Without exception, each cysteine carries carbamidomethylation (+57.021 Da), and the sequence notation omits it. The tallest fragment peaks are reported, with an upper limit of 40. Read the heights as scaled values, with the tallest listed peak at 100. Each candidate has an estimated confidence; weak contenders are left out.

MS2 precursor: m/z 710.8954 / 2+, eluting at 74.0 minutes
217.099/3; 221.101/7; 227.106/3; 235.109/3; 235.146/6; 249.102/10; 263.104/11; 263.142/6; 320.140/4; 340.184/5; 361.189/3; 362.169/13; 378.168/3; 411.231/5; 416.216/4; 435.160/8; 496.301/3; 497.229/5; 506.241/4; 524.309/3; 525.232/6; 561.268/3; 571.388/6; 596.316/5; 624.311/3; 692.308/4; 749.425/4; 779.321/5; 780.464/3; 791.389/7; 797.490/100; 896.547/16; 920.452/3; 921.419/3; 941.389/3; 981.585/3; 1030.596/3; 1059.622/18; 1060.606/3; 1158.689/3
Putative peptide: FDVYVPELALVR 90%
Molecular formula: C68H105N15O18 | Bonds covered: 5 of 11 | Observed mass: 1419.776 Da | Order not fixed by the main ion series: F1-D2, P6-E7, L8-R12
Peaks accounted for: y(5)+ at 571.388 | y(7)+ +PE at 797.490 | y(8)+ +V at 896.547 | y(9)+ +Y at 1059.622 | y(10)+ +V at 1158.689 | b(2)+ +FD at 263.104 | b(3)+ +V at 362.169 | b(4)+ +Y at 525.232 | b(5)+ +V at 624.311 | y(7)-NH3+ at 780.464 | a(2)+ at 235.109 | internal DVY at 378.168 | internal PELAL at 524.309

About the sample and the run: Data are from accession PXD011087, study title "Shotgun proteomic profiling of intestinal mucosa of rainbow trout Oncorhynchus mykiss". The analysed material came from Oncorhynchus mykiss. Experimental condition: material: posterior intestinal mucosa; treatment: Yersinia ruckeri biotype 1 (CSF007-82) bath exposure; time: 3 days post exposure; extract: FASP tryptic digest. Protease for the digest: trypsin. The experiment used TripleTOF 5600 as its mass spectrometer.